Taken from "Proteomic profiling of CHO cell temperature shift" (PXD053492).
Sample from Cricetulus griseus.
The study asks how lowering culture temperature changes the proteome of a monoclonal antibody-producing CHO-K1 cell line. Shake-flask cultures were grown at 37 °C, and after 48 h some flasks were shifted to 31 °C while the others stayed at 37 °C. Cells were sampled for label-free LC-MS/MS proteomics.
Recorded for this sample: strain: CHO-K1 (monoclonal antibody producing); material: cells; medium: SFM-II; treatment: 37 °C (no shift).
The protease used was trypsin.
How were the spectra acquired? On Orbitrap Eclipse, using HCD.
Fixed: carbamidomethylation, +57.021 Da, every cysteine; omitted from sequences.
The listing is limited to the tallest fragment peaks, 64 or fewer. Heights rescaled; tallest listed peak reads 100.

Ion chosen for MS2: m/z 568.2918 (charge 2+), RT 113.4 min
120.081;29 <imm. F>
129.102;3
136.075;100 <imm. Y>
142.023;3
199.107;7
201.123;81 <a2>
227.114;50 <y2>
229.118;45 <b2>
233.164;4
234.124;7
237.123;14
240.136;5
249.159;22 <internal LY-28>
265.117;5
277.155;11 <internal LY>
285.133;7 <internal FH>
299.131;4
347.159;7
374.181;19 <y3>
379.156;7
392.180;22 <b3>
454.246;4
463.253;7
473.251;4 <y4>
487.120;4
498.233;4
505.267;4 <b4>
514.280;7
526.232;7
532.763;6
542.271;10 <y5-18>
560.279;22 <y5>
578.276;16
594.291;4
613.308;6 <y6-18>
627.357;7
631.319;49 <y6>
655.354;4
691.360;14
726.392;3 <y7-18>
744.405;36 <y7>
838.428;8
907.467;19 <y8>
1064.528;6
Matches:
#1 DLYLASVFHA, firm
Molecular formula: C54H78N12O15; Calculated mass: 1134.5710 Da; Mass error: -1.7 ppm; Intensity explained: 77%; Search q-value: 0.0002; Measured neutral mass: 1134.569 Da; Order not shown by the fragments: D1-L2, H9-A10